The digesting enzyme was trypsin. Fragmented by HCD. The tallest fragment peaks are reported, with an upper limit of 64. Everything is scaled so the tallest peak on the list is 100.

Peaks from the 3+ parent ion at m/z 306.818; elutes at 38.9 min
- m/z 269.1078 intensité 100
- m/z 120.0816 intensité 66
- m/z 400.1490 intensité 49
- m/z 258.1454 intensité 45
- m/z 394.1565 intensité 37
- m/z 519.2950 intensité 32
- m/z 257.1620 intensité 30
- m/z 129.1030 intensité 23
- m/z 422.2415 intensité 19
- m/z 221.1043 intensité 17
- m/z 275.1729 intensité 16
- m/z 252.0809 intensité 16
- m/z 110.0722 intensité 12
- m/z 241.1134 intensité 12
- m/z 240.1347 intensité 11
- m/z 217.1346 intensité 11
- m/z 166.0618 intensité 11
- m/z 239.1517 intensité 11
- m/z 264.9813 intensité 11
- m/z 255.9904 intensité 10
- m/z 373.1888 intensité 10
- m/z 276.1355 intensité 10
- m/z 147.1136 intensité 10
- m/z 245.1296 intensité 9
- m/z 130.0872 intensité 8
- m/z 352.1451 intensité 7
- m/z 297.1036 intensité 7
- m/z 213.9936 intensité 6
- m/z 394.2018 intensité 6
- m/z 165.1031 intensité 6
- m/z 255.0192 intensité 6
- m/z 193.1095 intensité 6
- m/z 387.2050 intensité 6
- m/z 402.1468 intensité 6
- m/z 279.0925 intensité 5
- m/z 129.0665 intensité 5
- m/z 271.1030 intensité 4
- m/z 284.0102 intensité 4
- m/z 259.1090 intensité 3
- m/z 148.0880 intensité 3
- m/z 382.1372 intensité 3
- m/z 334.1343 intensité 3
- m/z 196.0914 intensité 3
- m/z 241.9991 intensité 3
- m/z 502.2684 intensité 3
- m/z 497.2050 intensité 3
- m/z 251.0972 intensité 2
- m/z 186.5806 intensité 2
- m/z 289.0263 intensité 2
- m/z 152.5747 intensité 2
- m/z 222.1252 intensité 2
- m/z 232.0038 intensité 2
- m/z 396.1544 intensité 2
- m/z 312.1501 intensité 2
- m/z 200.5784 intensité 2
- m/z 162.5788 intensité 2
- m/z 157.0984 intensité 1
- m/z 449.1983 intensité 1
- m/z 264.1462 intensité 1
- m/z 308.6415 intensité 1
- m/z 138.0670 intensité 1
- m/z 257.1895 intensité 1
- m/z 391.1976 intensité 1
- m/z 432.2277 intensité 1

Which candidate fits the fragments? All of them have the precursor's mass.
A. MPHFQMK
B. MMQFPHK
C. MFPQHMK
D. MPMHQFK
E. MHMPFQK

Selected: E, MHMPFQK. The counts of b and y ions that match are 2 for A, 2 for B, 2 for C, 4 for D and 9 for E.

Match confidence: 0.99
Ions assigned:
ion	m/z
imm. H	110.0722
imm. F	120.0816
y1-H2O+	129.1030
y1-NH3+	130.0872
y1+	147.1136
b3++	200.5784
int PF-CO	217.1346
a2+	241.1134
int PF	245.1296
b2-H2O+	251.0972
y2-H2O+	257.1620
y2-NH3+	258.1454
b2+	269.1078
y2+	275.1729
int FQ	276.1355
int PFQ	373.1888
b3-H2O+	382.1372
y6++	394.2018
b3+	400.1490
y3+	422.2415
b4+	497.2050
y4-NH3+	502.2684
y4+	519.2950